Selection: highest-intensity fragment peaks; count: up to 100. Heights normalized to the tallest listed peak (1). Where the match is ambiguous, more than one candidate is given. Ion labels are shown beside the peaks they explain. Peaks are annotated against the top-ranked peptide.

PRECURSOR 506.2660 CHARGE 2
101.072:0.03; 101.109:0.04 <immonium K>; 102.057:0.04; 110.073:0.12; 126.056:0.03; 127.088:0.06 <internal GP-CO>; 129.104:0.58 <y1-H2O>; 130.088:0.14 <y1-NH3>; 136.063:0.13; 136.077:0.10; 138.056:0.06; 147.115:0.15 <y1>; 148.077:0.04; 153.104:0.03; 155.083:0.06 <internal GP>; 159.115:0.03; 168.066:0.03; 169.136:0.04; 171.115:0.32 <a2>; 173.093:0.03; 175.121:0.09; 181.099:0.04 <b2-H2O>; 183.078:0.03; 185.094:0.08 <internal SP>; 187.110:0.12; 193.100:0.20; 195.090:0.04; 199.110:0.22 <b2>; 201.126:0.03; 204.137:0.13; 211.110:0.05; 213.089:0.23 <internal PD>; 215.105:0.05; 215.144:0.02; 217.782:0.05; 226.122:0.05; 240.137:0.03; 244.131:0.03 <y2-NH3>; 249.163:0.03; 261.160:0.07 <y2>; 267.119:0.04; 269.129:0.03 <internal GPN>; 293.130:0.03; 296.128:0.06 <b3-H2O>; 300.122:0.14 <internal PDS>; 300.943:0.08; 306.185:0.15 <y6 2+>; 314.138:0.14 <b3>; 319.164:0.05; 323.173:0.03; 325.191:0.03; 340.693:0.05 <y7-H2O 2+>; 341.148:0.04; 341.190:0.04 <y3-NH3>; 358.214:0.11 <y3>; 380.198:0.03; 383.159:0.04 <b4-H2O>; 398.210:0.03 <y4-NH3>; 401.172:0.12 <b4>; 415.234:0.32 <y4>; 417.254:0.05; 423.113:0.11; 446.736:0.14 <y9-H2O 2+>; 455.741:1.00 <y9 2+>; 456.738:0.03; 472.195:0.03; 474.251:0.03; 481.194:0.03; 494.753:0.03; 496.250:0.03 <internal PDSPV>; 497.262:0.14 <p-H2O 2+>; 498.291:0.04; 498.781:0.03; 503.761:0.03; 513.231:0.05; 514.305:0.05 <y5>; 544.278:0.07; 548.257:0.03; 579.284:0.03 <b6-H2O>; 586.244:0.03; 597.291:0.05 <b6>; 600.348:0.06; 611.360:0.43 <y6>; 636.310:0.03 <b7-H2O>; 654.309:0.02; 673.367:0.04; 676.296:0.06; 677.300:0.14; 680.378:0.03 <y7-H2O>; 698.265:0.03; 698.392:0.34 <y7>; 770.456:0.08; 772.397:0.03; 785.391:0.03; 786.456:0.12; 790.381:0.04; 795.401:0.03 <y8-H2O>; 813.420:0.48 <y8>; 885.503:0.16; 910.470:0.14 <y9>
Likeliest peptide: TPDSPVGPNK
Probability correct: 0.99
PTMs: none
Theoretical neutral mass: 1010.5033 Da
Precursor error: +14.0 ppm
Intensity explained: 65%
Backbone bonds with an ion: 9 of 9
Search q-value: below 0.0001
Protein: Capsular polysaccharide biosynthesis protein CpsC (KIJ12_08765, A0A9Q3SYL5)
Location: 204-213
Species: Leuconostoc gasicomitatum
Measured neutral mass: 1010.517 Da

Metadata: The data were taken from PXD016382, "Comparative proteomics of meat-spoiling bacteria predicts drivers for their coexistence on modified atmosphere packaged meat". Digestion protease: trypsin. The measurements used Q Exactive HF-X as the mass spectrometer and HCD for fragmentation.